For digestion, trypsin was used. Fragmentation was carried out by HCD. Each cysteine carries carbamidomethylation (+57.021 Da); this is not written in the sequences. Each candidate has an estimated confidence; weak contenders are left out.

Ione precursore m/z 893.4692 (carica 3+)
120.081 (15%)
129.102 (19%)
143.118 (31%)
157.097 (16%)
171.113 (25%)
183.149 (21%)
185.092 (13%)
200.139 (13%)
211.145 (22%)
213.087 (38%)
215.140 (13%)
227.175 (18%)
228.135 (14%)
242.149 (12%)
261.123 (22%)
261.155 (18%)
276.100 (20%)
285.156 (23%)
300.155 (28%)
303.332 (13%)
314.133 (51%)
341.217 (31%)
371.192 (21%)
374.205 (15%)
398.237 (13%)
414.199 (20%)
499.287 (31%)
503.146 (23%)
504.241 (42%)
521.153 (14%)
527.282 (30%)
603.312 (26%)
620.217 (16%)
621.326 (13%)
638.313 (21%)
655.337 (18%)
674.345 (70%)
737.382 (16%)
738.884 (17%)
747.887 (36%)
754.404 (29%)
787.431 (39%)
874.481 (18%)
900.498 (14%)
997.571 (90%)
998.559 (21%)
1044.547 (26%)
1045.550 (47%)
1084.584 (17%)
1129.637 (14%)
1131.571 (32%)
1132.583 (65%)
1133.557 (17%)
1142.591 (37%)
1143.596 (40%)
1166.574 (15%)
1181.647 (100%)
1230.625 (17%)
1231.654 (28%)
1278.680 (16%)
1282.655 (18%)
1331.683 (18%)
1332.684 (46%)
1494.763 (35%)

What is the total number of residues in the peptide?
The peptide is 26 residues long.

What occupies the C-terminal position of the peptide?
K, lysine.

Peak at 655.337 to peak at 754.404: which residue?
The peaks are 99.067 apart, matching valine (V) with residue mass 99.068.

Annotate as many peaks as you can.
y2 +NK: 261.155
y4 +NE: 504.241
y5 +V: 603.312
y6 +A: 674.345
y7 +I: 787.431
y9 +PL: 997.571
y9++: 499.287
y10 +S: 1084.584
y11 +P: 1181.647
y14 +PDT: 1494.763
y14++: 747.887
b2 +GL: 171.113
b3 +E: 300.155
b4 +A: 371.192
b7 +VNA: 655.337
b8 +V: 754.404
y1-H2O: 129.102
y14-H2O++: 738.884
b7-NH3: 638.313
b8-NH3: 737.382
a2: 143.118
int PS-CO: 157.097
int PL-CO: 183.149
int PS: 185.092
int PL: 211.145
int PD: 213.087
int LI: 227.175
int AVN: 285.156
int TPD: 314.133
int NAVL: 398.237
int EAVN: 414.199

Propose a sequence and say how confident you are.
GLEAVNAVLESTPDTPSPLIAVNENK
Match confidence: almost certain